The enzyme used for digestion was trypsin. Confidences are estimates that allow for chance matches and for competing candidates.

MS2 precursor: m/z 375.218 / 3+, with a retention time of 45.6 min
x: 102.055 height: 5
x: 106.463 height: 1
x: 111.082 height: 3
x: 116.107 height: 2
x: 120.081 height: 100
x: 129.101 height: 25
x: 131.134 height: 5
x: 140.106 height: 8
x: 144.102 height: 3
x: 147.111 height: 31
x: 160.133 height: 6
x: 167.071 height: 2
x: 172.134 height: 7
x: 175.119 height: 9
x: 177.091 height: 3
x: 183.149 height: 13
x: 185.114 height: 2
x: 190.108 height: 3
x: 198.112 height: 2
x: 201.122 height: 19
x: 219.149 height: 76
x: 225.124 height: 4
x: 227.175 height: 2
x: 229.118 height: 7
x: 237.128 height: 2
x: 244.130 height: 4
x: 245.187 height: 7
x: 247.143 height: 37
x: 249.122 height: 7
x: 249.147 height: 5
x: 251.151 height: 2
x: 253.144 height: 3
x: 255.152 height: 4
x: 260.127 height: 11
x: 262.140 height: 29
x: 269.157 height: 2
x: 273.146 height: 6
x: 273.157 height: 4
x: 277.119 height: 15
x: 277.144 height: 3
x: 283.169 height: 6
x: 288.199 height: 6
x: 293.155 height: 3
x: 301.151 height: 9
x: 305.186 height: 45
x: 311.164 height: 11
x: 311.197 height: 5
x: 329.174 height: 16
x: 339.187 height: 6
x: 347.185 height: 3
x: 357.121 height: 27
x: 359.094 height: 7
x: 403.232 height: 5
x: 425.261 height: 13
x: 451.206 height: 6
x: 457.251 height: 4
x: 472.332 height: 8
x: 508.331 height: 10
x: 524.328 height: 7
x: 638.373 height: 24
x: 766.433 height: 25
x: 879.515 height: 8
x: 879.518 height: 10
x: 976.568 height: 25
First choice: FPLQNVHIR
P(correct): 0.99
PTMs: none | Elemental formula: C52H82N16O12 | Calculated mass: 1122.6298 Da | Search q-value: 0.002 | Precursor neutral mass: 1122.632 Da | Cleavage: one end was not made by the enzyme | Order not shown by the fragments: none
What each peak is: Imm-F at 120.081, y1 at 175.119, y2 at 288.199, y3 at 425.261, y4 at 524.328, y5 at 638.373, y6 at 766.433, y7 at 879.515, y8 at 976.568